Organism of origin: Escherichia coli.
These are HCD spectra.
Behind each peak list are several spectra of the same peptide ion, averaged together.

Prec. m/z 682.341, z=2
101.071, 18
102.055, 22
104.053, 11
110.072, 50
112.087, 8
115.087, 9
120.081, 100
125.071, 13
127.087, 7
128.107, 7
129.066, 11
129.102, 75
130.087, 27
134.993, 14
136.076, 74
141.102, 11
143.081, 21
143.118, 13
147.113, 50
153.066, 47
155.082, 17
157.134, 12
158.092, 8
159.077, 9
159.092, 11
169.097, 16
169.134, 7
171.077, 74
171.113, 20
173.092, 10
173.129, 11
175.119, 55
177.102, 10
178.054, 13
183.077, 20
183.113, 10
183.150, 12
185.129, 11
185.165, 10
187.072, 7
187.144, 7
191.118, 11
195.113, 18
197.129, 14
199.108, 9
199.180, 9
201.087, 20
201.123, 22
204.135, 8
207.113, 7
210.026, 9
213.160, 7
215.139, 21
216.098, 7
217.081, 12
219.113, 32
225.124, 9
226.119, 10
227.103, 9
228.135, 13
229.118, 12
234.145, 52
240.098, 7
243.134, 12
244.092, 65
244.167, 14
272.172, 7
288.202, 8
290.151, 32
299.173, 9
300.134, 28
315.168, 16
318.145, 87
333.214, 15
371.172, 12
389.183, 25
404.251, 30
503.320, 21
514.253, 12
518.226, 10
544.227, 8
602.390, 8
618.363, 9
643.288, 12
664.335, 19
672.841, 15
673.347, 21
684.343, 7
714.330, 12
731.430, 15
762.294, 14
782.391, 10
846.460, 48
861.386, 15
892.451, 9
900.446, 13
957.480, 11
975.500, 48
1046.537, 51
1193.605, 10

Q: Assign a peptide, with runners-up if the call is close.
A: [Acetyl]-AGFAEDEVVAVSK (high)

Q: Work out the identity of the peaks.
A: {"F immonium": 120.08, "b3": 318.15, "y1-H2O": 129.10, "b2": 171.08, "y2": 234.15, "y10": 1046.54, "y1": 147.11, "y8": 846.46, "y9": 975.50, "b2-H2O": 153.07, "internal FA": 219.11, "a3": 290.15, "y4": 404.25, "b3-H2O": 300.13, "y1-NH3": 130.09, "b4": 389.18, "E immonium": 102.06, "internal EV-CO": 201.12, "y5": 503.32, "a2": 143.08, "internal AE": 201.09, "internal AE-H2O": 183.08, "internal VA": 171.11, "y7": 731.43, "y3": 333.21, "b7": 762.29, "internal VA-CO": 143.12, "internal EV": 229.12, "b4-H2O": 371.17, "internal FA-CO": 191.12, "y11": 1193.61, "b5": 518.23, "internal AE-CO": 173.09, "y6": 602.39}

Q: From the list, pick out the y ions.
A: y1, y2, y3, y4, y5, y6, y7, y8, y9, y10 and y11.

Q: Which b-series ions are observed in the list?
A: b2, b3, b4, b5 and b7.

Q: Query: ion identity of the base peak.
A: Ion: F immonium. m/z: 120.081. Corresponds to the immonium ion of phenylalanine.